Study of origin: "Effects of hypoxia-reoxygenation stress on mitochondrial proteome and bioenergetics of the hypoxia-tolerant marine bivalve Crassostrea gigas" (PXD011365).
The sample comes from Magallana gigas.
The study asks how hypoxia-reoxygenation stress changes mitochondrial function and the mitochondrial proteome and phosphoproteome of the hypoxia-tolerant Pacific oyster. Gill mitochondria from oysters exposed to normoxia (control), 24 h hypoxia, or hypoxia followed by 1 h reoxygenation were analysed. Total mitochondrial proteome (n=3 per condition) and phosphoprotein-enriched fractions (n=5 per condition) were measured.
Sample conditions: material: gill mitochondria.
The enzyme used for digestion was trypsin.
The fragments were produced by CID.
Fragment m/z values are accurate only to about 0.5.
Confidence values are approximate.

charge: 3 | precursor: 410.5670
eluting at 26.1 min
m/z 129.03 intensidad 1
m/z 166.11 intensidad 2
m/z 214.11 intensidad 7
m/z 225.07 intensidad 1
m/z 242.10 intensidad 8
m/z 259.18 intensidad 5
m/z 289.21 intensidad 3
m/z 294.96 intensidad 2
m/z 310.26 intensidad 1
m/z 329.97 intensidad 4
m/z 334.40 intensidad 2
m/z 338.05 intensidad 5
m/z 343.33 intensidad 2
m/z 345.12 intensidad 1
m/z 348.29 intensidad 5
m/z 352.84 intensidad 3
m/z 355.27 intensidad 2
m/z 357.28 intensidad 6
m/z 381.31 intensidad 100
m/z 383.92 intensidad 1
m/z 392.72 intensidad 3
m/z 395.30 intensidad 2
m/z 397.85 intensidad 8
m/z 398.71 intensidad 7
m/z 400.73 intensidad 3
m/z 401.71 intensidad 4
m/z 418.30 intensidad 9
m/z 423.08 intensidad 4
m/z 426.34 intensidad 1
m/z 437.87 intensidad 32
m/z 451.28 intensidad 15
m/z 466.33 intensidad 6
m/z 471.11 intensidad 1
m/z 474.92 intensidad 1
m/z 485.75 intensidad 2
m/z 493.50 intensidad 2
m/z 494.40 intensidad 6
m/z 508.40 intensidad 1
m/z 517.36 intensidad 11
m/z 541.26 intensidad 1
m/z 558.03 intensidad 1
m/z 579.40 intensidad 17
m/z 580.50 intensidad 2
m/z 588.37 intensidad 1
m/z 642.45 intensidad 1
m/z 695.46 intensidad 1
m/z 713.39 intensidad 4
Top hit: LKGIETAVENR
ID confidence: 99%
Chemical formula: C52H92N16O18; Theoretical neutral mass: 1228.6776 Da; Mass error: +1.3 ppm; Intensity explained: 20%; Backbone bonds with an ion: 6 of 10; Neutral mass: 1228.679 Da; Residues whose order the peaks leave open: L1-K2, I4-T6, N10-R11
Identified fragments: y(2) (289.21); y(3) (418.30); y(4) (517.36); y(4)²⁺ (259.18); y(5)²⁺ (294.96); y(8)²⁺ (466.33); b(2) (242.10); b(7) (713.39); b(7)²⁺ (357.28); b(8)-H2O²⁺ (397.85)